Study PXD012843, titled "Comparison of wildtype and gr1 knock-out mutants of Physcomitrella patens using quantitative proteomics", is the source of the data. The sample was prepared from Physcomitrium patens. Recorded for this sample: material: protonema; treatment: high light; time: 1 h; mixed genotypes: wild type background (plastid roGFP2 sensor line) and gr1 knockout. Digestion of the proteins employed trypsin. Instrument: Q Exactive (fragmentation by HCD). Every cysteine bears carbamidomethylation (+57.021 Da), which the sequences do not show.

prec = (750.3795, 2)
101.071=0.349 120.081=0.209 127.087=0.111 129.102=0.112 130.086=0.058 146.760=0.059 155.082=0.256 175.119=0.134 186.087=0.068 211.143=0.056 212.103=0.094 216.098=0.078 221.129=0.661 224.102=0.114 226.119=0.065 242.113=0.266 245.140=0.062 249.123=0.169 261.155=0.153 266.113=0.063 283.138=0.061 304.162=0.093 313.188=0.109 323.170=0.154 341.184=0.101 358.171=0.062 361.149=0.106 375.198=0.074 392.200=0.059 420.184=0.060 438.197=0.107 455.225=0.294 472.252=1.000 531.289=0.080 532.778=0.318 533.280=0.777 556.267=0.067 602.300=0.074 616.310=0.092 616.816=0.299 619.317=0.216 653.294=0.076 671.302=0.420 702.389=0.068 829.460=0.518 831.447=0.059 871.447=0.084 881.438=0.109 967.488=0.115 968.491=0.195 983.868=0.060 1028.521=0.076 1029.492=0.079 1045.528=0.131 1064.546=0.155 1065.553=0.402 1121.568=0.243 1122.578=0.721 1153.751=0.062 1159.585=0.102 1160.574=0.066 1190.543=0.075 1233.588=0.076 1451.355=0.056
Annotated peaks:
* 261.16 = y2
* 375.20 = y3
* 472.25 = y4
* 619.32 = y5
* 829.46 = y7
* 1045.53 = y9
* 1159.59 = y10
* 155.08 = b2
* 242.11 = b3
* 341.18 = b4
* 455.23 = b5
* 556.27 = b6
* 671.30 = b7
* 881.44 = b9
* 1028.52 = b10
* 129.10 = y1-H2O
* 130.09 = y1-NH3
* 358.17 = y3-NH3
* 602.30 = y5-NH3
* 224.10 = b3-H2O
* 323.17 = b4-H2O
* 438.20 = b5-NH3
* 653.29 = b7-H2O
* 127.09 = a2
* 313.19 = a4
* 211.14 = int. PI
* 212.10 = int. PN
* 216.10 = int. NT
* 120.08 = Imm-F
Proposed peptides:
1. PGSVNTDPIFPNNK: almost certain, 99%
Elemental formula: C66H102N18O22
Matched intensity: 46%
Residues whose order the peaks leave open: P1-G2, P8-I9, N13-K14